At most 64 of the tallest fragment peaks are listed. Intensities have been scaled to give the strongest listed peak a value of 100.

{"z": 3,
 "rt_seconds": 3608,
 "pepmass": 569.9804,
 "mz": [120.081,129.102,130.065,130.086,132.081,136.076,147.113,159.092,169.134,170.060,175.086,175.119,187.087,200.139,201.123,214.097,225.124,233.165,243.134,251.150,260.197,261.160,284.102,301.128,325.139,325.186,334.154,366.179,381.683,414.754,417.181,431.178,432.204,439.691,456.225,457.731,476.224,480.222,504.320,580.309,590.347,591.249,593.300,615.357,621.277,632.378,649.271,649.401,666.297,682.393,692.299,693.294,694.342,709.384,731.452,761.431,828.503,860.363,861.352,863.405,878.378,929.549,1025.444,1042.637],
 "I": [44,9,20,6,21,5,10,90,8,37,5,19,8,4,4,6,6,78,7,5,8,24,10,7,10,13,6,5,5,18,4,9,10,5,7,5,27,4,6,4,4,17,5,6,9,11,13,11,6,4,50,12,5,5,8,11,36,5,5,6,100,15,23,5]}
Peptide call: WNVEHLTPVQMLLK - very high, 99%
Intensity explained: 36% | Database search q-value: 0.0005 | Neutral mass: 1706.919 Da | Peptide ends: one end was not made by the enzyme | Residues whose order the peaks leave open: V3-E4, M11-L12
Explained peaks: Imm-W = 159.092, y7 = 828.503, y7(2+) = 414.754, y8 = 929.549, b5-17 = 649.271, internal PVQ = 325.186, y5 = 632.378, y13(2+) = 761.431, b2-17 = 284.102, y1 = 147.113, b7-17(2+) = 432.204, b5-17(2+) = 325.139, y1-18 = 129.102, y2 = 260.197, y6 = 731.452, b2 = 301.128, internal PVQM = 456.225, y4 = 504.320, y5-17 = 615.357, b5 = 666.297, y1-17 = 130.086, b7-17 = 863.405, b6-17(2+) = 381.683, y9 = 1042.637, internal VEH = 366.179, internal NVEH = 480.222, y10(2+) = 590.347, internal PVQMLL = 682.393

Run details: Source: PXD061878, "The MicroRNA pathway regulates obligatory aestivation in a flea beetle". Sampled organism(s): Psylliodes chrysocephalus. Experimental condition: material: whole body, adult females (pool of 4). For digestion, trypsin was used. Mass spectrometer: Q Exactive. Fragmentation method: HCD.